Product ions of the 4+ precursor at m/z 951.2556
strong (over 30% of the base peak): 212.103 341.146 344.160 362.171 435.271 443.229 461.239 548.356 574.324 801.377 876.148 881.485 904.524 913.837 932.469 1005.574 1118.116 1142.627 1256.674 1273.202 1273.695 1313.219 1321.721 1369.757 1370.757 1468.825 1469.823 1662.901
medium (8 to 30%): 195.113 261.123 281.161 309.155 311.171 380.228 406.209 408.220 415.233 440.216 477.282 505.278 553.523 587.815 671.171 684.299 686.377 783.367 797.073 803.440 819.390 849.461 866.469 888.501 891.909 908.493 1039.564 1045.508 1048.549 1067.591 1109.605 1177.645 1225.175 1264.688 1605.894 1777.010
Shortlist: {"EGATPYTVLMPPPNVTGSLTLGHVLNHTLQDIFIR": "99%"}
PTMs: none | Formula: C172H273N45O50S | Calculated mass: 3800.9924 Da | Intensity explained: 76% | Bond coverage: 18 of 34 | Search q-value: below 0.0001 | Source protein: Valine--tRNA ligase (valS, Q8KC74) | Residues: 43-77 | Organism: Chlorobaculum tepidum | Observed mass: 3800.993 Da | Residues the ladder does not order: E1-V8, P13-V15, G17-T20, L29-D31, F33-R35
Fragment ions: 435.271: y3, 548.356: y4, 904.524: y7, 1005.574: y8, 1142.627: y9, 1256.674: y10, 1369.757: y11, 1468.825: y12, 1605.894: y13, 803.440: y13++, 1662.901: y14, 888.501: y15++, 1067.591: y19++, 1118.116: y20++, 1273.202: y23++, 1321.721: y24++, 881.485: y24+++, 913.837: y25+++, 819.390: b8, 932.469: b9, 1109.605: y20-NH3++, 1313.219: y24-NH3++, 341.146: b4-H2O, 801.377: b8-H2O, 1045.508: b10-H2O, 195.113: internal PP, 212.103: internal PN, 261.123: internal PY, 309.155: internal PPN, 311.171: internal PNV, 344.160: internal TPY-H2O, 362.171: internal TPY, 406.209: internal PPPN, 461.239: internal PYTV, 505.278: internal PPPNV, 574.324: internal PYTVL, 1273.695: y23++ iso1, 1370.757: y11 iso1, 1469.823: y12 iso1

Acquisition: Sample species: Chlorobaculum tepidum TLS. Cleavage enzyme: trypsin. The peptide ions were fragmented by HCD.